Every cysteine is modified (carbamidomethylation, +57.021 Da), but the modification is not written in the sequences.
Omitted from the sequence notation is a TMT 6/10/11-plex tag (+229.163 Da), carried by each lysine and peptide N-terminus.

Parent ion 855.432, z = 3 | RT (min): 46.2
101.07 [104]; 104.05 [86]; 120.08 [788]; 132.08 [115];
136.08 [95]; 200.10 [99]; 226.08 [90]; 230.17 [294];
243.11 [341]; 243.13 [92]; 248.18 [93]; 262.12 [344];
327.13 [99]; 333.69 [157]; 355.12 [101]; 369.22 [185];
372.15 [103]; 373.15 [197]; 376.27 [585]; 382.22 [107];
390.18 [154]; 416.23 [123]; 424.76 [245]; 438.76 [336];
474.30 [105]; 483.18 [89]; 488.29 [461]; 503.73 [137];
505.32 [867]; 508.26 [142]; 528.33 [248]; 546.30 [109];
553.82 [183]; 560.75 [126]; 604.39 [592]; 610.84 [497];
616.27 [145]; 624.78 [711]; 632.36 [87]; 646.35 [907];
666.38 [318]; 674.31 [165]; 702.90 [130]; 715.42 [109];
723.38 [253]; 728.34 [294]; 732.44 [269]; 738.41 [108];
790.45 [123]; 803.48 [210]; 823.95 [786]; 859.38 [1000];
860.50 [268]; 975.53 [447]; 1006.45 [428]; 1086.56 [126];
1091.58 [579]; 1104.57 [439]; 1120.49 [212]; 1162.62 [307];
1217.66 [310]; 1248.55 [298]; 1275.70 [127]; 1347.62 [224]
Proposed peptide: YDYGMFNQVIEN[+0.9840]GAQVEK (0.99)
Modifications: deamidation on N12
Monoisotopic mass: 2563.2670 Da
Matched intensity: 55%
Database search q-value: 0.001
Protein match: Alpha-1,4 glucan phosphorylase (DQK91_00720, A0A6P1ZKK9)
Location: 170-187
Organism: Oceanidesulfovibrio marinus
What each peak is:
101.07 [104] <imm. Q>; 104.05 [86] <imm. M>; 120.08 [788] <imm. F>; 132.08 [115] <?>;
136.08 [95] <imm. Y>; 200.10 [99] <int. AQ>; 226.08 [90] <?>; 230.17 [294] <whole tag>;
243.11 [341] <int. NQ>; 243.13 [92] <int. IE>; 248.18 [93] <?>; 262.12 [344] <int. FN>;
327.13 [99] <?>; 333.69 [157] <?>; 355.12 [101] <?>; 369.22 [185] <?>;
372.15 [103] <int. N[+0.9840]GAQ>; 373.15 [197] <?>; 376.27 [585] <y1>; 382.22 [107] <?>;
390.18 [154] <int. FNQ>; 416.23 [123] <?>; 424.76 [245] <?>; 438.76 [336] <?>;
474.30 [105] <?>; 483.18 [89] <?>; 488.29 [461] <y2-NH3>; 503.73 [137] <?>;
505.32 [867] <y2>; 508.26 [142] <b2>; 528.33 [248] <?>; 546.30 [109] <?>;
553.82 [183] <?>; 560.75 [126] <?>; 604.39 [592] <y3>; 610.84 [497] <?>;
616.27 [145] <?>; 624.78 [711] <?>; 632.36 [87] <?>; 646.35 [907] <?>;
666.38 [318] <?>; 674.31 [165] <?>; 702.90 [130] <?>; 715.42 [109] <y4-NH3>;
723.38 [253] <?>; 728.34 [294] <b4>; 732.44 [269] <y4>; 738.41 [108] <?>;
790.45 [123] <?>; 803.48 [210] <y5>; 823.95 [786] <?>; 859.38 [1000] <b5>;
860.50 [268] <y6>; 975.53 [447] <y7>; 1006.45 [428] <b6>; 1086.56 [126] <y8-H2O>;
1091.58 [579] <?>; 1104.57 [439] <y8>; 1120.49 [212] <b7>; 1162.62 [307] <?>;
1217.66 [310] <y9>; 1248.55 [298] <b8>; 1275.70 [127] <?>; 1347.62 [224] <b9>

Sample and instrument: The sample analysed here came from Oceanidesulfovibrio marinus. Recorded for this sample: run type: fraction series; strain: CS1; material: cells. The peptides come from proteins digested with trypsin. Note that the data were acquired on Q Exactive Plus with HCD fragmentation.